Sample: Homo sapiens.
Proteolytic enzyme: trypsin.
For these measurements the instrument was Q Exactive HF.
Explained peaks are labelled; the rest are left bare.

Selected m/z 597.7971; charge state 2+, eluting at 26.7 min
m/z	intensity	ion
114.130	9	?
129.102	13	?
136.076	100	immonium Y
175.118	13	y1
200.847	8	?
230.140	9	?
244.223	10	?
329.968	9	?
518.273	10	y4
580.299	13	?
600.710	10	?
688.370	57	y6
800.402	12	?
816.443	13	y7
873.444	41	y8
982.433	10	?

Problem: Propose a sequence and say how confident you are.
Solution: ASYGQGLQQSR
Confidence in the match: 99%